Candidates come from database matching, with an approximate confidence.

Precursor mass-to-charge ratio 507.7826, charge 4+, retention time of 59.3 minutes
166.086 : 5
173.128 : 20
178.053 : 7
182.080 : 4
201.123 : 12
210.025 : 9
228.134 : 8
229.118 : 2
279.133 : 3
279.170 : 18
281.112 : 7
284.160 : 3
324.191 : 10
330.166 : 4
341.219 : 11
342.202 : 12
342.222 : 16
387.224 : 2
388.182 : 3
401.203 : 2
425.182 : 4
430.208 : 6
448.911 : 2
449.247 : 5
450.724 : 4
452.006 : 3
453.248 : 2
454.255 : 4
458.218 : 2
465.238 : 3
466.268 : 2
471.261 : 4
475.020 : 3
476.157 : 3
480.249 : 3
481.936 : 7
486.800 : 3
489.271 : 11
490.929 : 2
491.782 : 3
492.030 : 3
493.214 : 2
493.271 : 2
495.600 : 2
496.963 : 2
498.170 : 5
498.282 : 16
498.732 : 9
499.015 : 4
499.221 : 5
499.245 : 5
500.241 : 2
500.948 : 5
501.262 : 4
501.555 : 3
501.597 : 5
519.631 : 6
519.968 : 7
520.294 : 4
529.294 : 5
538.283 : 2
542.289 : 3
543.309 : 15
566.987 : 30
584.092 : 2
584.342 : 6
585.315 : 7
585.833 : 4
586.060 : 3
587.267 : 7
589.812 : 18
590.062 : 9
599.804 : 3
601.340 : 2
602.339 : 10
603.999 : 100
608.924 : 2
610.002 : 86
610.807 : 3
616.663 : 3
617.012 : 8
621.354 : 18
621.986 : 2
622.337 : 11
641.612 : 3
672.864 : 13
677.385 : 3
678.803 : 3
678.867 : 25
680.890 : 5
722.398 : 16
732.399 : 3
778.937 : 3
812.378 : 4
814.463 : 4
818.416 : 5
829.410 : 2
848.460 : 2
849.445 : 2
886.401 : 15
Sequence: SLEAALVDQEAAAARKGKSL
How sure: probable
Modified residues: none
Formula: C86H150N26O30
Monoisotopic mass: 2027.1011 Da
Mass error: +0.1 ppm
Matched intensity: 44%
Bonds covered: 9 of 19
Protein: SPX domain-containing protein (CHLRE_09g402775v5, A0A2K3DF66)
Protein positions: 318-337
Precursor neutral mass: 2027.101 Da
Order not fixed by the main ion series: S1-L2, D8-E10, A11-K16, G17-K18, S19-L20
Fragment assignments:
603.999,b(18)+++
610.002,y(18)+++
566.987,y(17)+++
173.128,a(2)+
722.398,y(14)++
342.222,int RKG
543.309,y(16)+++
672.864,y(13)++
201.123,b(2)+
519.968,y(15)+++ M+1
481.936,y(14)+++
519.631,y(15)+++
330.166,b(3)+
814.463,y(16)++
486.800,y(10)++
542.289,b(16)+++
778.937,y(15)++
401.203,b(4)+
387.224,y(4)-NH3+
448.911,y(13)+++

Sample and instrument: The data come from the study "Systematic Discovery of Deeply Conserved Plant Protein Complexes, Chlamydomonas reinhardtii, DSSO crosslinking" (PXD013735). Source species: Chlamydomonas reinhardtii. Sample conditions: run type: fraction series; strain: UTEX 90; material: whole-cell native extract; treatment: DSSO crosslinking (0.5 mM, 1 hour); extract: size exclusion chromatography fraction of native extract; fraction: SEC fraction 15. Proteins were digested with chymotrypsin. Fragmentation by CID; spectra measured on Orbitrap Fusion Lumos.